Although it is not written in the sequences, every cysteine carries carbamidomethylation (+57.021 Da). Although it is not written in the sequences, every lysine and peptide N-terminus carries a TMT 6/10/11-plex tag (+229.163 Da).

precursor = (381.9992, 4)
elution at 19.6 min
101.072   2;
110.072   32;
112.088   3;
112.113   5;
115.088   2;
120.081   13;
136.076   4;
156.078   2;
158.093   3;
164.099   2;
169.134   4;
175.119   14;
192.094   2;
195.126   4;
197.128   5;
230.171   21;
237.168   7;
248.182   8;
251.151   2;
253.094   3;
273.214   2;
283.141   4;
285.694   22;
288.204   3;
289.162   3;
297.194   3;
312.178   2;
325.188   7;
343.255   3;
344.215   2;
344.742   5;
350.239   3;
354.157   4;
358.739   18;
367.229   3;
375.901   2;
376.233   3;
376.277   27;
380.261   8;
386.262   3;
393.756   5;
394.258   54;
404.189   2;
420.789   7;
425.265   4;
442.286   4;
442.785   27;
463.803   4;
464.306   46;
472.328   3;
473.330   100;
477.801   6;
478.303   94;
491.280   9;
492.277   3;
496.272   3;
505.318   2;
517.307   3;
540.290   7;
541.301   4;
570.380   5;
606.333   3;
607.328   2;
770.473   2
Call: KEAPAPPK
Conf.: 0.98
Modified residues: only the fixed ones
Molecular formula: C62[13C]12H124N13[15N]3O17
Calculated monoisotopic mass: 1523.9644 Da
Matched intensity: 56%
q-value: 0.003
Peak assignments: 230.171 is whole tag, 237.168 is y2++, 285.694 is y3++, 358.739 is b2++, 376.277 is y1+, 394.258 is b3++, 442.785 is b4++, 473.330 is y2+, 478.303 is b5++, 570.380 is y3+

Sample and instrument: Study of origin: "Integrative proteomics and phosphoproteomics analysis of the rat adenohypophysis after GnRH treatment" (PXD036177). The sample was sourced from Rattus norvegicus. Sample conditions: material: adenohypophysis; multiplexed conditions: negative control and GnRH (gonadorelin) treated. Digestion enzyme: trypsin. Peptides were fragmented with HCD and the spectra were recorded on Q Exactive HF.